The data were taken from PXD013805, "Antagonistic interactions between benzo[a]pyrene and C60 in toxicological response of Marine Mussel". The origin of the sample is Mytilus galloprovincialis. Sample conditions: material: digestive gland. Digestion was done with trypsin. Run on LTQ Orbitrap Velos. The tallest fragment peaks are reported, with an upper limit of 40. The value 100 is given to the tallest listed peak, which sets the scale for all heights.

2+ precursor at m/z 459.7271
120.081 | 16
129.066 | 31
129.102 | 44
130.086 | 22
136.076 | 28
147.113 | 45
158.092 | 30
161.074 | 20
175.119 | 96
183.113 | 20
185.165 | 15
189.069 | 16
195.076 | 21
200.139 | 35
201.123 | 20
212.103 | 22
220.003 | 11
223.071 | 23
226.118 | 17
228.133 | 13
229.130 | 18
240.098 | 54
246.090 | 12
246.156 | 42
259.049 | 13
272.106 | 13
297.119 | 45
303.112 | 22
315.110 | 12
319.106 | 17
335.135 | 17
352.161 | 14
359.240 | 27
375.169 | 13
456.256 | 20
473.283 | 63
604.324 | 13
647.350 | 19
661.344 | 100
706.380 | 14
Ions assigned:
- y1 +R, 175.119
- y2 +A, 246.156
- y3 +L, 359.240
- y4 +N, 473.283
- y5 +M, 604.324
- y6 +G, 661.344
- y1-NH3, 158.092
- y2-NH3, 229.130
- y4-NH3, 456.256
- b2-H2O, 240.098
- b3-H2O, 297.119
- GM-CO internal, 161.074
- GM internal, 189.069
- NL-CO internal, 200.139
- NL internal, 228.133
- MN internal, 246.090
- GMN internal, 303.112
ID: EQGMNLAR 99%
Modified residues: none | Calculated monoisotopic mass: 917.4389 Da | Mass error: +0.8 ppm | Intensity explained: 57% | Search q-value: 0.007 | Protein match: small monomeric GTPase (MGAL_10B039027, A0A8B6HJD2) | Position in protein: 144-151